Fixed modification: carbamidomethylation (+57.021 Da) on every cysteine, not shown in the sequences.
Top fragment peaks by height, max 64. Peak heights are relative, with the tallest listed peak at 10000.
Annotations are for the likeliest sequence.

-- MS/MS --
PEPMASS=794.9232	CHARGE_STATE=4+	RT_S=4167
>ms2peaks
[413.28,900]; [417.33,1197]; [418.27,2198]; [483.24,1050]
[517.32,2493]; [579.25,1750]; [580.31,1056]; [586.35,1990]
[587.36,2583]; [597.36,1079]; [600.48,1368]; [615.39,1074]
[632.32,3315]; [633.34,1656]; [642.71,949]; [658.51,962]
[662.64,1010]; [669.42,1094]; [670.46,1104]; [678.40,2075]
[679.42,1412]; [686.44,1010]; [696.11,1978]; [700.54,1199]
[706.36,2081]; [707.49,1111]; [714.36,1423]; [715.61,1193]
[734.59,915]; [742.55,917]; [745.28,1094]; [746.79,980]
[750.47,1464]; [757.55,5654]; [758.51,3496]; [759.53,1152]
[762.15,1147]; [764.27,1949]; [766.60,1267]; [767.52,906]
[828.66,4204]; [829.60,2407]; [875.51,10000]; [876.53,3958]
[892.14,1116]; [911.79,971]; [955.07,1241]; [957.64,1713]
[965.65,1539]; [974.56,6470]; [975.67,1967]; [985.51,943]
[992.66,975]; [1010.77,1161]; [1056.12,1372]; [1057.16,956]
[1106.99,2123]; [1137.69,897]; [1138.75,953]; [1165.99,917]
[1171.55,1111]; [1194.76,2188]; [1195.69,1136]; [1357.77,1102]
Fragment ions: none
Putative peptide: unknown
Observed mass: 3175.664 Da

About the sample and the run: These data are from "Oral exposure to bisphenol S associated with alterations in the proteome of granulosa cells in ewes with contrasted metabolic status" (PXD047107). Sample source (organism): Ovis aries. The sample: strain: Ile-de-France; material: granulosa cells from preovulatory follicles; fraction: gel band 3. Protease: trypsin. The mass spectrometer was LTQ Orbitrap Velos. Fragment masses are of low resolution, good to about 0.5 m/z.